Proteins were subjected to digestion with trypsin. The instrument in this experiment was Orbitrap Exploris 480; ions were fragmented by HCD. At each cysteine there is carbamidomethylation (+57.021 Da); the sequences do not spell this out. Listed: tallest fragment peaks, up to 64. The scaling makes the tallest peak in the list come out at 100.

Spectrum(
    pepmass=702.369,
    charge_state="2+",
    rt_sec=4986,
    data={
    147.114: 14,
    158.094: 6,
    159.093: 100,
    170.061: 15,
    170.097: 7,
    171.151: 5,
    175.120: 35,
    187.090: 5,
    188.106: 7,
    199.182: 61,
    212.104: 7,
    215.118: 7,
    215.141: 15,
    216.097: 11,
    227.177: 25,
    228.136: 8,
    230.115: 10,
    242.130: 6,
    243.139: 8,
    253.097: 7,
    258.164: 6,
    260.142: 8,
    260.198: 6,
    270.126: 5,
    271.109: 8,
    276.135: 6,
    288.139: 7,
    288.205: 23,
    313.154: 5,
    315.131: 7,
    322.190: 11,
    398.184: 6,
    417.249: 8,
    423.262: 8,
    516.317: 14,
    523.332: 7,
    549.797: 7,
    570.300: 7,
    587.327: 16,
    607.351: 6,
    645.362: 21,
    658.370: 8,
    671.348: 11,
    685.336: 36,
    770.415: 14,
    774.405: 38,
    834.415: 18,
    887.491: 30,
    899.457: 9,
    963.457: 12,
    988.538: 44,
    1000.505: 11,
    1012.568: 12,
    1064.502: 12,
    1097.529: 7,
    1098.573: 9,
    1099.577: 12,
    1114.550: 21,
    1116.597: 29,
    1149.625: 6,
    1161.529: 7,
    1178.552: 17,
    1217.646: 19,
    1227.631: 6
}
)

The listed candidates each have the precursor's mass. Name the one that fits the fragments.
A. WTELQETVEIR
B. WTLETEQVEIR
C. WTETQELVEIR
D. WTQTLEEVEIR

Answer: D (WTQTLEEVEIR). b and y ions that find a matching peak: 7 for A, 7 for B, 7 for C and 11 for D.

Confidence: 99%
Matched peaks: 158.094 -> y1-17, 159.093 -> immonium W, 175.120 -> y1, 212.104 -> int TQ-18, 215.141 -> int TL, 230.115 -> int TQ, 260.142 -> a2, 270.126 -> b2-18, 288.139 -> b2, 288.205 -> y2, 398.184 -> b3-18, 417.249 -> y3, 516.317 -> y4, 549.797 -> y9-18^2+, 645.362 -> y5, 774.405 -> y6, 887.491 -> y7, 988.538 -> y8, 1099.577 -> y9-17, 1116.597 -> y9, 1217.646 -> y10